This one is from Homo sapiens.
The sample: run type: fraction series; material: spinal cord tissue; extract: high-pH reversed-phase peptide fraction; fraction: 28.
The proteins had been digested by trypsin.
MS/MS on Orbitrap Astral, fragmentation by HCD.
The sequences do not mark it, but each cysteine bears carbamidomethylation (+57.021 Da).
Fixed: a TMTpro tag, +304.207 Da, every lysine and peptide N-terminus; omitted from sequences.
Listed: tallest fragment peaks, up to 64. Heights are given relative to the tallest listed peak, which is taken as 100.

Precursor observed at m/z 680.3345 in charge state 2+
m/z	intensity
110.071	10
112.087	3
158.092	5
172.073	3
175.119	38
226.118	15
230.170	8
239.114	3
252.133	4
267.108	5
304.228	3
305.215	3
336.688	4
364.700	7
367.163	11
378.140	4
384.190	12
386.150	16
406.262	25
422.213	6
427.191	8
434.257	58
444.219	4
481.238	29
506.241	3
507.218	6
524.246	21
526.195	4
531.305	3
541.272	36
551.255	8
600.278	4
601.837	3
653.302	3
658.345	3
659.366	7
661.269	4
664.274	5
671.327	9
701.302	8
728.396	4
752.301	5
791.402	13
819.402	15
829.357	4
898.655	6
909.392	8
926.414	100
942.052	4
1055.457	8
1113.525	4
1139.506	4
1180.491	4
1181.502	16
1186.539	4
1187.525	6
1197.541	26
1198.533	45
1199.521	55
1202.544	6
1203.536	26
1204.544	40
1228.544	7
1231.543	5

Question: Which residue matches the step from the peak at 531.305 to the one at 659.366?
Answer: Observed 128.061, residue mass 128.059, matched to glutamine (Q).

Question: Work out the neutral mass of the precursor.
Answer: 1358.654 Da, from (m/z − 1.00728) × 2.

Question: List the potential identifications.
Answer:
1. EPQCPPGDR | very high

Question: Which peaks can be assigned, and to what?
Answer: y1 at 175.119, y4 at 444.219, y5 at 541.272, y6 at 701.302, y7 at 829.357, y8 at 926.414, b1 at 434.257, b2 at 531.305, b3 at 659.366, b4 at 819.402, y1-NH3 at 158.092, y4-NH3 at 427.191, y5-NH3 at 524.246, y8-NH3 at 909.392, a1 at 406.262, a4 at 791.402, precursor-H2O++ at 671.327, internal-PQ at 226.118, internal-PPG at 252.133, internal-PPGD at 367.163, internal-PQC at 386.150, Imm-R-NH3 at 112.087, whole tag at 305.215

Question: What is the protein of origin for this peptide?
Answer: Inositol-trisphosphate 3-kinase B (ITPKB, P27987), residues 490 to 498.

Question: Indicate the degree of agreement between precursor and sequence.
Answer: Calculated m/z: 680.3359; error: -2.1 ppm.

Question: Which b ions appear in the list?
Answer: b1, b2, b3 and b4.